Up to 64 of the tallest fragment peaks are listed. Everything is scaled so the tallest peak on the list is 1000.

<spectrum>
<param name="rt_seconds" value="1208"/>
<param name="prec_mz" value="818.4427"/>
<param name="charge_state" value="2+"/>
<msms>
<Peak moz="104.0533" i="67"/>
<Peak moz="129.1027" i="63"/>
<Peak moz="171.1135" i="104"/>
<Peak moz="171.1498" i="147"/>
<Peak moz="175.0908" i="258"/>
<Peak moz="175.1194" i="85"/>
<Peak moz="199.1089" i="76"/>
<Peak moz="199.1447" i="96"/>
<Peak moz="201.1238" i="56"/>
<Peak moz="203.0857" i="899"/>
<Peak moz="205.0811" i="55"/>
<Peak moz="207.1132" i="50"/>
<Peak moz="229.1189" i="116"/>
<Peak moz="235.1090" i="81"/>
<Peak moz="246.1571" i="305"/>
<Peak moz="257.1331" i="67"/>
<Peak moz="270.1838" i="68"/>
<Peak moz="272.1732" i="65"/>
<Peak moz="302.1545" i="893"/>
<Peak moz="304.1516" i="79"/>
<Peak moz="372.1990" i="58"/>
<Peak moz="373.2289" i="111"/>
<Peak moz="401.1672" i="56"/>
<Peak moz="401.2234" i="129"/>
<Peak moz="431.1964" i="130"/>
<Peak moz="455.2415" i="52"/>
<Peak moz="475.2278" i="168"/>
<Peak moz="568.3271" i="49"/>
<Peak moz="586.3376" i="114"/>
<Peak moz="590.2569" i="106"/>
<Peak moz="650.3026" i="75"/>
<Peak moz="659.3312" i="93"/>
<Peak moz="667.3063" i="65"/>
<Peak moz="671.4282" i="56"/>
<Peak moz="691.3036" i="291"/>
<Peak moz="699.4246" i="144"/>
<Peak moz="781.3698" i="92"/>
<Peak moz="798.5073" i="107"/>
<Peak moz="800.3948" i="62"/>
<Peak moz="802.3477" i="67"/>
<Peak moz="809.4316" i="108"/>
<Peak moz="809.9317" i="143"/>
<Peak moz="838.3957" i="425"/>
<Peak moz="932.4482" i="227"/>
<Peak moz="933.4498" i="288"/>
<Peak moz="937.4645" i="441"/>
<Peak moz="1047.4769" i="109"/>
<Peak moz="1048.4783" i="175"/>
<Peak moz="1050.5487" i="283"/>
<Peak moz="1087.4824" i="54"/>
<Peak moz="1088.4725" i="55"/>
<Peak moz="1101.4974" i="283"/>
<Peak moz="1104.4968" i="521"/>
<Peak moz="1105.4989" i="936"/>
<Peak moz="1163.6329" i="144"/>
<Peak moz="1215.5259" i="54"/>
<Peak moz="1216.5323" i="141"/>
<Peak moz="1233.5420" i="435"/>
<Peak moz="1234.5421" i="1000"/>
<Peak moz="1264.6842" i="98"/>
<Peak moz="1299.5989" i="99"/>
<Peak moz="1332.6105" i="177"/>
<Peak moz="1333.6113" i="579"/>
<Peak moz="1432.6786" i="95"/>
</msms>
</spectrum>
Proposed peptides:
1. KGWTLIVGGNSGGHPR [confident]
Elemental formula: C72H114N24O20
Matched intensity: 18%
Cleavages seen: 8 of 15
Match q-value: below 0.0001
Order not shown by the fragments: K1-W3, G9-H14
Explained peaks: 175.1194: y1 +R | 272.1732: y2 +P | 781.3698: y8 | 838.3957: y9 +G | 937.4645: y10 +V | 1050.5487: y11 +I | 1163.6329: y12 +L | 1264.6842: y13 +T | 586.3376: b5 | 699.4246: b6 +I | 455.2415: b4-18 | 568.3271: b5-18 | 671.4282: a6 | 809.4316: p-18^2 | 809.9317: p-17^2
Likely also present: MAVVEGDLQTDNDAR, 2+, precursor 817.38. Ions: 203.0857: b2 | 246.1571: y2 | 302.1545: b3 | 401.2234: b4 | 475.2278: y4 | 590.2569: y5 | 691.3036: y6 | 932.4482: y8 | 1047.4769: y9 | 1104.4968: y10 | 1233.5420: y11 | 1332.6105: y12

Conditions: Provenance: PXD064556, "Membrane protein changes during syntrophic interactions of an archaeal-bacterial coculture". Species listed for the study: Nitratidesulfovibrio vulgaris str. Hildenborough and Methanococcus maripaludis S2. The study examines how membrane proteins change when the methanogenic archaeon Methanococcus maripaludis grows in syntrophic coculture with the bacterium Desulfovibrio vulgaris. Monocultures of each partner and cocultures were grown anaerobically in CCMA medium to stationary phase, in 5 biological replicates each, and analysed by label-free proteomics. Stationary-phase cells pelleted, washed, sonicated in Tris; 100 µg protein reduced, alkylated and trypsin-digested by protein aggregation capture; peptides analysed by EASY nanoLC1000 with Orbitrap Exploris 480 MS/MS, label-free. Sample details: material: whole cells; medium: CCMA medium, anaerobic, 37 °C; time: stationary phase. Digestion: trypsin. The measurements used Orbitrap Exploris 480 as the mass spectrometer and HCD for fragmentation.